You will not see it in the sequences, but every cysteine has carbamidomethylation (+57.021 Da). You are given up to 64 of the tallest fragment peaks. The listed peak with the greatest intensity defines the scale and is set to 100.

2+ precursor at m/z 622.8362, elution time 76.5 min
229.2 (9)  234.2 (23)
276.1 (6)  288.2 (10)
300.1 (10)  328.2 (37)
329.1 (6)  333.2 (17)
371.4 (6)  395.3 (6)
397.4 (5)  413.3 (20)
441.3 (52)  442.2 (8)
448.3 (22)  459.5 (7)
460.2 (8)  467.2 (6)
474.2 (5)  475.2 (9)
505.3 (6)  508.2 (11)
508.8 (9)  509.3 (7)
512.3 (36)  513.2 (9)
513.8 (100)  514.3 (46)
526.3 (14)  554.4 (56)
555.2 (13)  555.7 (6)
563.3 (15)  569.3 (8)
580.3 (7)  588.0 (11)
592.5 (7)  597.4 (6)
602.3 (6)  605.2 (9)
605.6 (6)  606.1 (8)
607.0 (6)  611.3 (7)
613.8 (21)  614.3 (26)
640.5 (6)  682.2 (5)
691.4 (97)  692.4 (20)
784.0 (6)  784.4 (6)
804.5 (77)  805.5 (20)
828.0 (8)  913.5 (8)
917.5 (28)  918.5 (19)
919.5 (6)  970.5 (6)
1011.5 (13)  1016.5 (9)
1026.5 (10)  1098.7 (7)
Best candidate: LDVIIAGDDVSK
Confidence: confident, 99%
Mass error: -6.5 ppm | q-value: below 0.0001 | Observed mass: 1243.658 Da | Order not fixed by the main ion series: L1-D2, A6-G7
Annotated peaks:
234.2,y2
333.2,y3
448.3,y4
563.3,y5
691.4,y7
804.5,y8
917.5,y9
1016.5,y10
508.8,y10++
229.2,b2
328.2,b3
441.3,b4
554.4,b5
1011.5,b10
1098.7,b11
602.3,y6-H2O
300.1,a3
413.3,a4
526.3,a5
597.4,a6
613.8,precursor-H2O++
442.2,b4 M+1
555.2,b5 M+1
692.4,y7 M+1
805.5,y8 M+1
918.5,y9 M+1

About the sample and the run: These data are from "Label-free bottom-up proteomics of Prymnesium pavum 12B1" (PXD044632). The sample was prepared from Prymnesium parvum. Recorded for this sample: strain: 12B1; material: lyophilized cell pellet; extract: tryptic peptides (urea/SDS lysate). Digestion of the proteins employed trypsin. Instrument = Orbitrap Fusion; fragmentation = CID. Fragments were measured at unit resolution, so match them within 0.5 m/z.